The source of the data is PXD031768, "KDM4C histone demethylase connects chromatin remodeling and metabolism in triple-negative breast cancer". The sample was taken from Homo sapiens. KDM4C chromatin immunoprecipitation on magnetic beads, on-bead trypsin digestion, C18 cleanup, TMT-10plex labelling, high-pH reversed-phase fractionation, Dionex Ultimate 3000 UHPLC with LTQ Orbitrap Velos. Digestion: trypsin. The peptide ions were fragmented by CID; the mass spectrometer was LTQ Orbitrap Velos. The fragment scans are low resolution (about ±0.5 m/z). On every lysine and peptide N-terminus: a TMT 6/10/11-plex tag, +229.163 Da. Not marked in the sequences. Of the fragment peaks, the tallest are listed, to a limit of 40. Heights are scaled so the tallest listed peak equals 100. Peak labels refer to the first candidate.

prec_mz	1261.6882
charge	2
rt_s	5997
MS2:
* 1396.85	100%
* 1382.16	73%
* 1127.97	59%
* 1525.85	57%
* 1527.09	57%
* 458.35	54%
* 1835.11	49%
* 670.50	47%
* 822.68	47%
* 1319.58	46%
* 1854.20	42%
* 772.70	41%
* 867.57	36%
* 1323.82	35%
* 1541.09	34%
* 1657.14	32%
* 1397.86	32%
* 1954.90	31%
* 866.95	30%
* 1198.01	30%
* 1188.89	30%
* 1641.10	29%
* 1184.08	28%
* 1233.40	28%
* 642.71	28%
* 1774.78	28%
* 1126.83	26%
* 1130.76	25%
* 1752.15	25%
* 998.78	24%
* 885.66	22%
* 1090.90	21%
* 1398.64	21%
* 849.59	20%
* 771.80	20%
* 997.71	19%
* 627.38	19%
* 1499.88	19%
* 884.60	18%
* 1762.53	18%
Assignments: y8 867.57; y13 1396.85; y14 1525.85; y16 1752.15; y20^2 1090.90; b2 458.35; b4 670.50; b5 771.80; b6 884.60; b7 997.71; b8 1126.83; b9 1184.08; b12 1541.09; y8-H2O 849.59; a4 642.71; y13 M+1 1397.86
Likeliest peptide: IDIVTLLEGPIFDYGNISGTR
How sure: 0.99
Could also be: none found
Chemical formula: C112[13C]4H185N26[15N]O35; Precursor error: -0.5 ppm; Bonds covered: 10 of 20; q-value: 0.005; Species: Homo sapiens; Stretches of unproven order: I3-V4, P10-F12, Y14-R21